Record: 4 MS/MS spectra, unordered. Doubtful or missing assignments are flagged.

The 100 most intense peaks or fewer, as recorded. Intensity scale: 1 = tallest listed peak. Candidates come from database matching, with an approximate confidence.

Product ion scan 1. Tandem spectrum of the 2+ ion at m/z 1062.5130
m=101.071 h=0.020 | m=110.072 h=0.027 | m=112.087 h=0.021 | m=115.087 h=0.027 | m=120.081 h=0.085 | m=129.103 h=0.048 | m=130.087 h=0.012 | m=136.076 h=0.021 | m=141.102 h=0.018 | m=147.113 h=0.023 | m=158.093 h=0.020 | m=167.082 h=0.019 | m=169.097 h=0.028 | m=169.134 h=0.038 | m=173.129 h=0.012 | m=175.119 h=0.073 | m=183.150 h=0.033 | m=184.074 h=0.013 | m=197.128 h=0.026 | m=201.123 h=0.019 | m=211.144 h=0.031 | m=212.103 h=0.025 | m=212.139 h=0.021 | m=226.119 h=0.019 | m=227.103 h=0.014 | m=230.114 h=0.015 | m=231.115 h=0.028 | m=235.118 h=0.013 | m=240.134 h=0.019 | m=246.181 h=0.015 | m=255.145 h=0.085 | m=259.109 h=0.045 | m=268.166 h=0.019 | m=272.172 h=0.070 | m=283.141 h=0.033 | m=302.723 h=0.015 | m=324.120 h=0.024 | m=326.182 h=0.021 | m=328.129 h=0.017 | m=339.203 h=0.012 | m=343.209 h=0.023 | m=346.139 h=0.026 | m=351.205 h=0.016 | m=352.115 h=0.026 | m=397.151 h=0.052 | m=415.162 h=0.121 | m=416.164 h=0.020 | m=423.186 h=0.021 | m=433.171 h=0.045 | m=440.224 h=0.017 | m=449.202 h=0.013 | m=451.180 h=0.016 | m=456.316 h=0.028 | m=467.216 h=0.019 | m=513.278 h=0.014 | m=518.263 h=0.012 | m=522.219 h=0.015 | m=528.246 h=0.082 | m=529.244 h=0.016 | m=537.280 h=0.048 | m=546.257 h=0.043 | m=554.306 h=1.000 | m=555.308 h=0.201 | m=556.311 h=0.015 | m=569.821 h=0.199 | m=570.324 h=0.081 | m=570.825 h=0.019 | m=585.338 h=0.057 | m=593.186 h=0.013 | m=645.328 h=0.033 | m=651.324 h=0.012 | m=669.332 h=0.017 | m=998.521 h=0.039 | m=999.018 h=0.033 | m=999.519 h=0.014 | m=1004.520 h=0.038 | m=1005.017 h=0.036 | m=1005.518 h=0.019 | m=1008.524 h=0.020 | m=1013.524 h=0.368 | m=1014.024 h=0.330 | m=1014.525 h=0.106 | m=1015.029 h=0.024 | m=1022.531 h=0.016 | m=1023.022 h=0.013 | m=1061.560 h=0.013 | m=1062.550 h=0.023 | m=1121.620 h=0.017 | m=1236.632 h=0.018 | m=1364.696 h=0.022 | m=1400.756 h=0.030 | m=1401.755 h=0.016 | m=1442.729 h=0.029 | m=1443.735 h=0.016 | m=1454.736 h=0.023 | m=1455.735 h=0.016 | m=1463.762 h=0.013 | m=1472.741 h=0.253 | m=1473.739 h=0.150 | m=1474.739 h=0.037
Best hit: [+42.0106]-S[+79.9663]FSSLVQDLSLRDPNAPR, 35% or [+42.0106]-SFSS[+79.9663]LVQDLSLRDPNAPR, 35% or [+42.0106]-SFS[+79.9663]SLVQDLSLRDPNAPR, 25%
Same sequence; the site is what is uncertain.
Species: Neurospora crassa
Assignments for the leading candidate: y5 554.306; precursor-H3PO4++ 1013.524; precursor-H3PO4++ 13C 1014.024; b13-H3PO4 1472.741; y5 13C 555.308; y10++ 569.821; b13-H3PO4 13C 1473.739; precursor-H3PO4++ 13C2 1014.525; immonium F 120.081; y2-NH3 255.145; y10++ 13C 570.324; y1 175.119; y2 272.172; y5-NH3 537.280; b4-H3PO4 433.171; b2-H3PO4 259.109; b5-H3PO4 546.257; b13-H3PO4 13C2 1474.739; PNA internal 283.141; b6-H3PO4 645.328; AP internal 169.097; b3-H3PO4 346.139; PN internal 212.103; precursor-H3PO4++ 13C3 1015.029; y3 343.209; y12-NH3 1364.696; y3-NH3 326.182; immonium R-NH3 112.087; y1-NH3 158.093; immonium Q 101.071; y9-NH3 1008.524; y10++ 13C2 570.825; SL internal 201.123; y11-NH3 1236.632; AP-CO internal 141.102; y6 669.332; y4-NH3 440.224; y5 13C2 556.311; y9++ 513.278; y13-NH3 1463.762; y6-H2O 651.324; SL-CO internal 173.129

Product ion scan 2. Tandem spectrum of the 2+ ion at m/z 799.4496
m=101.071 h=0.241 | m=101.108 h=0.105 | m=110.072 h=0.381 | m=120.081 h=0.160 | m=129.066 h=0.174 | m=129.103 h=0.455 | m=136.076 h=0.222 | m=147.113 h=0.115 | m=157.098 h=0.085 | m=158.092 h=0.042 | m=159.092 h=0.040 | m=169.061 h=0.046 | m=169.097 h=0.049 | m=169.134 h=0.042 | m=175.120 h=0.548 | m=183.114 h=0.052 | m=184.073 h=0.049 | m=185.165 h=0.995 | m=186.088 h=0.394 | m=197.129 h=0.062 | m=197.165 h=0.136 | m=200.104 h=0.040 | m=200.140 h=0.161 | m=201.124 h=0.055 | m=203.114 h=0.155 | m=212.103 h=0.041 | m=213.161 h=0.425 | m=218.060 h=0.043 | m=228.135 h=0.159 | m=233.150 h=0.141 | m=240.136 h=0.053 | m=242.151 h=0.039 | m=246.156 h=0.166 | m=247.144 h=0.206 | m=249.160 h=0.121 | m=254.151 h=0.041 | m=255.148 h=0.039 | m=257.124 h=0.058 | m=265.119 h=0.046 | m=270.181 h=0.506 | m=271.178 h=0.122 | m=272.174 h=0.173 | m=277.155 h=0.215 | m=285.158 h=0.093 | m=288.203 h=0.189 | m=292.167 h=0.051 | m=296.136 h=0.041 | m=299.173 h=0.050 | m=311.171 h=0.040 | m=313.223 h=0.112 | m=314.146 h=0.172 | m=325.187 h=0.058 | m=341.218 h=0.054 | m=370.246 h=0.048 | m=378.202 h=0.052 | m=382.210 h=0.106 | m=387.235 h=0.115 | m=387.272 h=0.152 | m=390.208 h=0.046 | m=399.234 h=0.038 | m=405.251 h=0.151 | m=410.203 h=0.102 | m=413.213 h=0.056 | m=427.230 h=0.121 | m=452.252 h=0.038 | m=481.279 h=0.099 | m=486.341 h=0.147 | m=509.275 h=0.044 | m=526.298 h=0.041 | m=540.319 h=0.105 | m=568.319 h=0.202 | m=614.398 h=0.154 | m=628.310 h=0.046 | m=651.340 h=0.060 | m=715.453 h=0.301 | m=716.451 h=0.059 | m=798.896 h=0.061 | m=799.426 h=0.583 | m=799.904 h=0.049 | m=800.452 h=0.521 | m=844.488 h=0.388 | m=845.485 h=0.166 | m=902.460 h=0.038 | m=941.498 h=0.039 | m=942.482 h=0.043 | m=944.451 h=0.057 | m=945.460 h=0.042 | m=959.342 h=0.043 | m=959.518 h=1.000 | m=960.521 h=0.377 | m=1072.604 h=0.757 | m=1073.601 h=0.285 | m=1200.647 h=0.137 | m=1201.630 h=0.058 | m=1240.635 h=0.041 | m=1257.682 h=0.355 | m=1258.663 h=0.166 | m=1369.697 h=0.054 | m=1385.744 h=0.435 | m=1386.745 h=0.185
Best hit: IVGAGQIDETQVVLR, 99%
Error: +0.7 ppm
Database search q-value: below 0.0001
Species: Neurospora crassa
Assignments: y8 959.518; a2 185.165; y9 1072.604; y1 175.120; b3 270.181; VG-CO internal 129.103; y13 1385.744; b2 213.161; GQ internal 186.088; y7 844.488; y8 13C 960.521; y11 1257.682; y6 715.453; y9 13C 1073.601; immonium Q 101.071; y2 288.203; y13 13C 1386.745; GA internal 129.066; GAGQ internal 314.146; y7 13C 845.485; QV-CO internal 200.140; QV internal 228.135; y5 614.398; y3 387.272; y4 486.341; y10 1200.647; y2-NH3 271.178; a4 313.223; VGAG internal 285.158; VG internal 157.098; y6 13C 716.451; AGQ internal 257.124; b4 341.218; GQI internal 299.173; y3-NH3 370.246; b6-NH3 509.275; y8-NH3 942.482; y1-NH3 158.092; b6 526.298; QI internal 242.151; y8-H2O 941.498

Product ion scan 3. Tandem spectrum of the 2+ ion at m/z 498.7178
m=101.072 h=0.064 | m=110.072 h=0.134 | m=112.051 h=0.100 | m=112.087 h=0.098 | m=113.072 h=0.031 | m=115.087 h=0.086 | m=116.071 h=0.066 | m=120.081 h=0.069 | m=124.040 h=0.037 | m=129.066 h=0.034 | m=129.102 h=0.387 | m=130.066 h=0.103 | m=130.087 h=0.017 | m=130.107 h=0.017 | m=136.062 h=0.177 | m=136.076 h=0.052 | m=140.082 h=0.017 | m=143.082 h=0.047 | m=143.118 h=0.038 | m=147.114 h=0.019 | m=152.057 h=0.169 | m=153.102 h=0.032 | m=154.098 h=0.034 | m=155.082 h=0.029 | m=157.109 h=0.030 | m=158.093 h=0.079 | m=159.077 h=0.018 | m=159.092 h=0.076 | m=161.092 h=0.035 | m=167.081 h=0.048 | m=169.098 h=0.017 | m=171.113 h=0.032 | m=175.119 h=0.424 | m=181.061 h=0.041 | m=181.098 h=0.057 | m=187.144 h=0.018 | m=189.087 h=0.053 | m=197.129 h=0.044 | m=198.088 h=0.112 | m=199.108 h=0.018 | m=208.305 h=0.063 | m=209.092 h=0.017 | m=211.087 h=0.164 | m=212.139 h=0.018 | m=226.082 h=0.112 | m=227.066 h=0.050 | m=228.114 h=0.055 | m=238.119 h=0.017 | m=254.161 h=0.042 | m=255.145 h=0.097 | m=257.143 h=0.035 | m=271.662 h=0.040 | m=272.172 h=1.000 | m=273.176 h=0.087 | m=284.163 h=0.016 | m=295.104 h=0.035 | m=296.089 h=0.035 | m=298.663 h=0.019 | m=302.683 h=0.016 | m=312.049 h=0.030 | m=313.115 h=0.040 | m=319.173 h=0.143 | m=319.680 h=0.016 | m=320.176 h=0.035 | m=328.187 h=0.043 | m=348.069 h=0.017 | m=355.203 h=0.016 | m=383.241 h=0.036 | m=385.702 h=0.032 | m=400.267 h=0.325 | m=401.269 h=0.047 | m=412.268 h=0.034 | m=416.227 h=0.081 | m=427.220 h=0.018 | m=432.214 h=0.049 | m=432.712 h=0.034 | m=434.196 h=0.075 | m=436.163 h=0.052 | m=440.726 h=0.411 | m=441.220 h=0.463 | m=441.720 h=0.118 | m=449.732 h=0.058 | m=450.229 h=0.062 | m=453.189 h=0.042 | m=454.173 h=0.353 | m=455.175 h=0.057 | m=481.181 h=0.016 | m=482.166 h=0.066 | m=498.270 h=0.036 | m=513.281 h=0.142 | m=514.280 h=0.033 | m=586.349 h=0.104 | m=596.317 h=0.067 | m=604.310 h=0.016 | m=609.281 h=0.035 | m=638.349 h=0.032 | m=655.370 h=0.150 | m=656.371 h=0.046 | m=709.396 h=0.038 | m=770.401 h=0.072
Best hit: QDS[+79.9663]WKPR, 99%
Error: -1.6 ppm
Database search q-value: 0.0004
Species: Neurospora crassa
Assignments: y2 272.172; y1 175.119; y3 400.267; y5-H3PO4 655.370; b2-H2O 226.082; y4 586.349; immonium R-NH3 112.087; y2-NH3 255.145; y2 13C 273.176; y1-NH3 158.093; immonium W 159.092; y6-H3PO4 770.401; a1 101.072; precursor-H3PO4++ 449.732; b2-NH3 227.066; y3 13C 401.269; y5-H3PO4 13C 656.371; y5-H3PO4++ 328.187; y2-H2O 254.161; b3-H3PO4 313.115; y3-NH3 383.241; y6-H3PO4++ 385.702; y1-H2O 157.109

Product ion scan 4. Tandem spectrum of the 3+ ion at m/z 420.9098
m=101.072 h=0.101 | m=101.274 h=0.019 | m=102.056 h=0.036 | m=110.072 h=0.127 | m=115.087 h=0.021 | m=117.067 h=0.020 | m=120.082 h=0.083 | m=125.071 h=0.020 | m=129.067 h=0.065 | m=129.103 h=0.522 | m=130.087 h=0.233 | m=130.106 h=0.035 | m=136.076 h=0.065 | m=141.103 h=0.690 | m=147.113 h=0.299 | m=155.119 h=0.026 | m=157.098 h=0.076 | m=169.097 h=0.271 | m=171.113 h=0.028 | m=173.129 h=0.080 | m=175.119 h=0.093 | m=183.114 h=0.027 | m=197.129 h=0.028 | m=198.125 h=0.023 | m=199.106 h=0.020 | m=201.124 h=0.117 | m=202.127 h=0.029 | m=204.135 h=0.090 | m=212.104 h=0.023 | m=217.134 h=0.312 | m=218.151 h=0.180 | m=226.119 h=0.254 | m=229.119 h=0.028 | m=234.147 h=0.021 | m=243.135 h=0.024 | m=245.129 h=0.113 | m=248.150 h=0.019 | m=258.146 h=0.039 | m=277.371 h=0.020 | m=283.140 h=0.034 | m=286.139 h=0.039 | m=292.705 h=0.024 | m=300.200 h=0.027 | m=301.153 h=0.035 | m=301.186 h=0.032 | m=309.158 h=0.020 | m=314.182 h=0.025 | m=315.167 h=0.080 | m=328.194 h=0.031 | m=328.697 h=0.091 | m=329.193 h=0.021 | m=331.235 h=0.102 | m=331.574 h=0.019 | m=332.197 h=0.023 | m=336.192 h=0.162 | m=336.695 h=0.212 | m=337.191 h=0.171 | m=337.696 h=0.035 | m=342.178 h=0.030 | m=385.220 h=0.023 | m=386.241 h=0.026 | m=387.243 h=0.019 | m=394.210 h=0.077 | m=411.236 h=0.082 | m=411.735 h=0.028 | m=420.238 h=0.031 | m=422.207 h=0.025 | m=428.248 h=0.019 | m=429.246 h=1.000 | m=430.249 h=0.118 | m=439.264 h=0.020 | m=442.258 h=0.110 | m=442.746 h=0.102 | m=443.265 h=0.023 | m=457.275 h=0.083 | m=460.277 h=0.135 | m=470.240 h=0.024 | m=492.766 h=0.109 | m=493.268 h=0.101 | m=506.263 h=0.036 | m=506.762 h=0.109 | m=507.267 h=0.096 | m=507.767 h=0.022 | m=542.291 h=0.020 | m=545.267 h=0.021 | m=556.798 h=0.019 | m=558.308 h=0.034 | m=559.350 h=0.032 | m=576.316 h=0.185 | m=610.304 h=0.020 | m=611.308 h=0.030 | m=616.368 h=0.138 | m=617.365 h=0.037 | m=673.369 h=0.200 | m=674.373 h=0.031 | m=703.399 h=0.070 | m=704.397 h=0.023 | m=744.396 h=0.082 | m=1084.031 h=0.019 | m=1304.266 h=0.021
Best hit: KSLGATSGVELAK, 99%
Error: -0.7 ppm
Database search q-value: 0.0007
Species: Neurospora crassa
Assignments: y9-H2O++ 429.246; y1-H2O 129.103; y1 147.113; y1-NH3 130.087; y2 218.151; y6 616.368; y4 460.277; y2-NH3 201.124; y3 331.235; b5 457.275; y8-NH3++ 394.210; y7 703.399; GVE internal 286.139; SLG internal 258.146; immonium E 102.056; y1-H2O 13C 130.106; y12-NH3++ 558.308; y5 559.350; y2-NH3 13C 202.127; b4 386.241; b2-H2O 198.125; y7 13C 704.397; b5-H2O 439.264; b2-NH3 199.106

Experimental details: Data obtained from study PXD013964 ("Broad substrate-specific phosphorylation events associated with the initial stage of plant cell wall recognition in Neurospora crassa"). The sample material stems from Neurospora crassa. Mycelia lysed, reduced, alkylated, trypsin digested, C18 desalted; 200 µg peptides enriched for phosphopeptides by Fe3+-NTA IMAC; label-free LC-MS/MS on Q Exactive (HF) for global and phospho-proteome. The peptides come from proteins digested with trypsin.